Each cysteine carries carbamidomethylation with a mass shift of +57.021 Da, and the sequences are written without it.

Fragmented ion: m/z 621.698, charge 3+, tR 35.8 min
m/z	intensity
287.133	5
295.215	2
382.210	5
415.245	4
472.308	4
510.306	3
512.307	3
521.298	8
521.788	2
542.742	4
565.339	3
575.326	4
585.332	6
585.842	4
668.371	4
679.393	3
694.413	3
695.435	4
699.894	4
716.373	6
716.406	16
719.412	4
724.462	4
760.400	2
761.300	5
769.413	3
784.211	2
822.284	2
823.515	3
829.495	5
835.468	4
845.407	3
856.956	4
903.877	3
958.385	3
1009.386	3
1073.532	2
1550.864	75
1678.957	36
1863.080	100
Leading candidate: ALKPGGGIKPDLPFTPVR
Probability correct: 60%
Measured neutral mass: 1862.072 Da
Peak annotations:
287.133	5	n/a
295.215	2	b3-H2O
382.210	5	internal PGGGI
415.245	4	y7^2+
472.308	4	n/a
510.306	3	n/a
512.307	3	n/a
521.298	8	y9^2+
521.788	2	n/a
542.742	4	n/a
565.339	3	b12-H2O^2+
575.326	4	n/a
585.332	6	y10^2+
585.842	4	n/a
668.371	4	n/a
679.393	3	n/a
694.413	3	b8
695.435	4	n/a
699.894	4	n/a
716.373	6	n/a
716.406	16	y6
719.412	4	n/a
724.462	4	n/a
760.400	2	n/a
761.300	5	n/a
769.413	3	n/a
784.211	2	n/a
822.284	2	n/a
823.515	3	n/a
829.495	5	y7
835.468	4	n/a
845.407	3	n/a
856.956	4	n/a
903.877	3	n/a
958.385	3	n/a
1009.386	3	n/a
1073.532	2	n/a
1550.864	75	y15
1678.957	36	y16
1863.080	100	p

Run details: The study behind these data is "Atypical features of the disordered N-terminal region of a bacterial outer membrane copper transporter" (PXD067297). Sampled organism(s): Caulobacter vibrioides NA1000. Sample details: strain: NA1000; medium: PYE. Enzyme used for proteolysis: trypsin. MS instrument: timsTOF Pro.